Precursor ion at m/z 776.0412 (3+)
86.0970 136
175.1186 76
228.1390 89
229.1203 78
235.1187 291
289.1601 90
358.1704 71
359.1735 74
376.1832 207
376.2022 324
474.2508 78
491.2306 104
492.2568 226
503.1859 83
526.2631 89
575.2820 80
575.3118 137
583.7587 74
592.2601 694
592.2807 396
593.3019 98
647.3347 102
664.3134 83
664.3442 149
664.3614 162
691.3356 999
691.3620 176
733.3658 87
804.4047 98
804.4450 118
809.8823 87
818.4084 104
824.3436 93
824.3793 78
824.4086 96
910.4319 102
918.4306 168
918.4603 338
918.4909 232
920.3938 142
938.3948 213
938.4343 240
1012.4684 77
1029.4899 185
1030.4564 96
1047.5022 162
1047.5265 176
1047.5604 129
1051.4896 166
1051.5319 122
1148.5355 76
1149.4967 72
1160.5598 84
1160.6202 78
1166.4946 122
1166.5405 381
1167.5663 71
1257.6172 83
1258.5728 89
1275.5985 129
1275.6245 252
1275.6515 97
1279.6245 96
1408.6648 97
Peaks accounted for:
ion	m/z
imm(L/I)	86.0970
y1	175.1186
LD internal	229.1203
b2	235.1187
y2	289.1601
y3-NH3	359.1735
b5-H2O	474.2508
y4	491.2306
b5	492.2568
b10^2	526.2631
b11^2	583.7587
y5	592.2601
b6	593.3019
b7	664.3442
y6	691.3356
b15-NH3^2	809.8823
b15^2	818.4084
b8	824.3793
y8	918.4603
b9-H2O	920.3938
y9-H2O	1029.4899
y9	1047.5022
b10	1051.4896
b11-H2O	1148.5355
b11-NH3	1149.4967
b11	1166.5405
y11-H2O	1257.6172
y11-NH3	1258.5728
y11	1275.6245
b12	1279.6245
b13	1408.6648
Proposed sequence: HPSAVTAC[Carbamidomethyl]NLDLENLVTDSNR
Posterior probability: 99%
Theoretical neutral mass: 2325.1019 Da
Precursor error: -0.1 ppm
Cleavages seen: 14 of 20
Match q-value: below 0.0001
Source protein: Coatomer subunit gamma-1 (COPG1, Q9Y678)
Location: 318-338
Species: Homo sapiens

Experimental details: The sample is from Homo sapiens. The peptides come from proteins digested with trypsin. Instrument: TripleTOF 5600.